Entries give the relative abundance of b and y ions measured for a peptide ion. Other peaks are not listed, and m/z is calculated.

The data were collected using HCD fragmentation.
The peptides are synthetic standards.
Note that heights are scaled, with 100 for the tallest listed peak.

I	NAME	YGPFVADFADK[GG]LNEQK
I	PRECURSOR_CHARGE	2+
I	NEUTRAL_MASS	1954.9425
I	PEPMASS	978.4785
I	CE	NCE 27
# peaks
#1 147.113 : 3 y1
#2 221.092 : 2 b2
#3 275.171 : 9 y2
#4 318.145 : 10 b3
#5 404.214 : 6 y3
#6 465.213 : 17 b4
#7 518.257 : 21 y4
#8 564.282 : 36 b5
#9 631.341 : 14 y5
#10 635.319 : 15 b6
#11 746.376 : 5 y12++
#12 750.346 : 11 b7
#13 868.436 : 62 y14++
#14 873.479 : 21 y6
#15 896.947 : 18 y15++
#16 897.414 : 14 b8
#17 905.426 : 3 b15++
#18 968.451 : 5 b9
#19 988.506 : 23 y7
#20 1059.543 : 30 y8
#21 1083.478 : 7 b10
#22 1206.611 : 32 y9
#23 1321.638 : 45 y10
#24 1325.616 : 6 b11
#25 1392.675 : 100 y11
#26 1438.700 : 6 b12
#27 1491.744 : 22 y12
#28 1552.743 : 3 b13
#29 1638.812 : 5 y13
#30 1681.786 : 4 b14
//

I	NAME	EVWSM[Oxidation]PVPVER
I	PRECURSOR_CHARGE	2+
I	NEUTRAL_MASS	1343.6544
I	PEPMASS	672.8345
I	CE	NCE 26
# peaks
#1 175.119 : 3 y1
#2 229.118 : 6 b2
#3 304.162 : 2 y2
#4 415.198 : 8 b3
#5 422.223 : 8 y7++
#6 465.739 : 4 y8++
#7 500.283 : 40 y4
#8 502.230 : 7 b4
#9 558.779 : 33 y9++
#10 599.351 : 2 y5
#11 649.265 : 6 b5
#12 696.404 : 100 y6
#13 843.439 : 13 y7
#14 845.386 : 2 b7
#15 930.471 : 22 y8
#16 1116.551 : 7 y9
//

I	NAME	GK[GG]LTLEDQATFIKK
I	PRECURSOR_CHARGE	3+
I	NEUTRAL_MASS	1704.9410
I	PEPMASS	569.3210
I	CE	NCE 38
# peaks
#1 147.113 : 40 y1
#2 275.208 : 100 y2
#3 300.167 : 40 b2
#4 314.195 : 3 b5++
#5 318.708 : 5 y5++
#6 354.226 : 3 y6++
#7 388.292 : 42 y3
#8 413.251 : 38 b3
#9 475.769 : 5 y8++
#10 514.298 : 33 b4
#11 535.360 : 48 y4
#12 540.290 : 5 y9++
#13 596.832 : 9 y10++
#14 627.382 : 31 b5
#15 636.408 : 73 y5
#16 647.356 : 13 y11++
#17 703.898 : 8 y12++
#18 707.445 : 71 y6
#19 756.425 : 15 b6
#20 835.504 : 21 y7
#21 871.452 : 10 b7
#22 950.531 : 49 y8
#23 999.511 : 5 b8
#24 1079.573 : 46 y9
#25 1192.657 : 18 y10
#26 1293.705 : 5 y11
//